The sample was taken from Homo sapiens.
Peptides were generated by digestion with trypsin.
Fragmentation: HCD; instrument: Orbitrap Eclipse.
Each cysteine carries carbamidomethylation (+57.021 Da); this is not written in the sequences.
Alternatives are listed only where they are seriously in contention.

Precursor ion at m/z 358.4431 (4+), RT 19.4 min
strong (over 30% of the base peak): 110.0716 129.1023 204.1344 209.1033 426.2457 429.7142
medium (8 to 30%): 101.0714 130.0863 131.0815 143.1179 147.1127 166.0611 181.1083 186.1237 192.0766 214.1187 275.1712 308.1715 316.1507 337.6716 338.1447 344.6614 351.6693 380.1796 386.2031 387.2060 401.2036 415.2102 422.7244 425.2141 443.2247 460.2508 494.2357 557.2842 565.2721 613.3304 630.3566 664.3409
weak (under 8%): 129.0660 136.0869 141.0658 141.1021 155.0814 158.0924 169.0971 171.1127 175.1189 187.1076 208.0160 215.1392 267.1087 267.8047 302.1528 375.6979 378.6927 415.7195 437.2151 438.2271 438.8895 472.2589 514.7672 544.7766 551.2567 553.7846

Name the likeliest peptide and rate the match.
VAHEINHGIGQAGK (99%)

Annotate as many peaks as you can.
147.1127 [y1], 204.1344 [y2], 275.1712 [y3], 460.2508 [y5], 630.3566 [y7], 171.1127 [b2], 308.1715 [b3], 437.2151 [b4], 664.3409 [b6], 401.2036 [b7²⁺], 267.8047 [b7³⁺], 429.7142 [b8²⁺], 514.7672 [b10²⁺], 386.2031 [b11³⁺], 129.1023 [y1-H2O], 130.0863 [y1-NH3], 186.1237 [y2-H2O], 187.1076 [y2-NH3], 443.2247 [y5-NH3], 613.3304 [y7-NH3], 375.6979 [y8-NH3²⁺], 553.7846 [y11-NH3²⁺], 143.1179 [a2], 129.0660 [int. AG], 181.1083 [int. AH-CO], 209.1033 [int. AH], 267.1087 [int. HE], 338.1447 [int. AHE], 494.2357 [int. HEIN], 101.0714 [Imm-Q], 110.0716 [Imm-H]

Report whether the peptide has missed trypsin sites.
No.

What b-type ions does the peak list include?
b2, b3, b4, b6, b7, b8, b10 and b11.

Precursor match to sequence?
m/z (calc) = 358.4429; error = +0.5 ppm.